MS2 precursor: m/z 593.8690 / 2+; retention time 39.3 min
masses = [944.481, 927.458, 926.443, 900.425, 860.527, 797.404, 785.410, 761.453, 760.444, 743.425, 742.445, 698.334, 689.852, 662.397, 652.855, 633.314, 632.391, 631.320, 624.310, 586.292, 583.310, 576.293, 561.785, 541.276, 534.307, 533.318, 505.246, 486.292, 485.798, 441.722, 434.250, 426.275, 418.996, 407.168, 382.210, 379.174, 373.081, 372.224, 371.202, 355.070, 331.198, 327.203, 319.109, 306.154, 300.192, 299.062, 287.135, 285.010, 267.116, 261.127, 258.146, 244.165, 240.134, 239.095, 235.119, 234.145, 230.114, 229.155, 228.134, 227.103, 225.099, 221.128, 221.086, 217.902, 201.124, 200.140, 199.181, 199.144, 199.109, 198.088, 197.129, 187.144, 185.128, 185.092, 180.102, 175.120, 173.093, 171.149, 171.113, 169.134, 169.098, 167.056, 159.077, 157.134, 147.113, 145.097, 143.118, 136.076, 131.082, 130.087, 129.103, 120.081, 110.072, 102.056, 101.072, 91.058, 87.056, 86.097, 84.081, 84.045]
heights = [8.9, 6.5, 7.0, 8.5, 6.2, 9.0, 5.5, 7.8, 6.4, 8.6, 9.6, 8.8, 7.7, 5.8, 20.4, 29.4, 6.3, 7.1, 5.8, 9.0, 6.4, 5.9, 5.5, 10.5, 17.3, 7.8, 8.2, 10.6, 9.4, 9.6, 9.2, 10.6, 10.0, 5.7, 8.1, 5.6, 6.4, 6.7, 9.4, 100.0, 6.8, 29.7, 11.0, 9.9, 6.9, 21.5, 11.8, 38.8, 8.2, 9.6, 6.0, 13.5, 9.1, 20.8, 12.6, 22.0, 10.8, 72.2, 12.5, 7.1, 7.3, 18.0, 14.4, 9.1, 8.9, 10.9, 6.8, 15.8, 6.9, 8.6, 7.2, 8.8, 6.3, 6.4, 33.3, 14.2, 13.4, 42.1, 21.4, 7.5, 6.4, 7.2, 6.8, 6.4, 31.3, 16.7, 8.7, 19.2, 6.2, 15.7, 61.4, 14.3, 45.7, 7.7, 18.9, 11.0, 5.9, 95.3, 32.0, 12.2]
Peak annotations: 86.097 L/I immonium; 229.155 y2+; 110.072 H immonium; 171.149 a2+; 84.081 K-NH3 immonium; 327.203 b3+; 101.072 Q immonium; 534.307 y5+; 199.144 b2+; 84.045 Q-NH3 immonium; 426.275 b4+; 486.292 y9-NH3++; 306.154 internal PHA; 434.250 internal KPHA; 300.192 y3+; 860.527 y8+; 662.397 y6+
Best match: VVQVVKPHAPL
How sure: 0.60
Measured neutral mass: 1185.723 Da

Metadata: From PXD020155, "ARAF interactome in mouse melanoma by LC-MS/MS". The sample derives from Mus musculus. Sample conditions: strain: NRAS-mutated mouse melanoma cells; material: cultured melanoma cells; medium: HAM F-12 with 10% fetal bovine serum; extract: anti-ARAF immunoprecipitation, on-bead tryptic digest. The protease used was trypsin. Peptides were fragmented with HCD and the spectra were recorded on Q Exactive HF-X.